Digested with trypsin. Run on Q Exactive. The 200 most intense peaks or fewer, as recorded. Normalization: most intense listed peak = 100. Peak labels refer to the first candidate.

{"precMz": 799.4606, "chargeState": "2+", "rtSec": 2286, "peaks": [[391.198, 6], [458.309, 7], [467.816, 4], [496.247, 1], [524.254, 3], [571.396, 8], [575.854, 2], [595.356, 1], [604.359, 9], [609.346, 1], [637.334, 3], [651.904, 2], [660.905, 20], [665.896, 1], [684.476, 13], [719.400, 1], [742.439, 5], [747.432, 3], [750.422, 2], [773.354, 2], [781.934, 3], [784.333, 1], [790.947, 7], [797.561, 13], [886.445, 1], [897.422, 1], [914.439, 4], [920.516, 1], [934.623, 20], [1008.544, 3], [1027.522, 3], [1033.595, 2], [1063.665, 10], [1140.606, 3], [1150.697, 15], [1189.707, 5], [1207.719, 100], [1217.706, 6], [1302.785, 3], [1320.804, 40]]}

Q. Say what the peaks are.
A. 391.198 -> b3, 458.309 -> y4, 467.816 -> y8 2+, 571.396 -> y5, 575.854 -> y10 2+, 595.356 -> y11-H2O 2+, 604.359 -> y11 2+, 651.904 -> y12-H2O 2+, 660.905 -> y12 2+, 684.476 -> y6, 742.439 -> y13 2+, 784.333 -> b7-NH3, 790.947 -> prec-NH3 2+, 797.561 -> y7, 886.445 -> a8, 914.439 -> b8, 934.623 -> y8, 1027.522 -> b9, 1063.665 -> y9, 1140.606 -> b10, 1150.697 -> y10, 1189.707 -> y11-H2O, 1207.719 -> y11, 1302.785 -> y12-H2O, 1320.804 -> y12

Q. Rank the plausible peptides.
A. NYIGSEHLLLGLLR
Estimated probability: 99%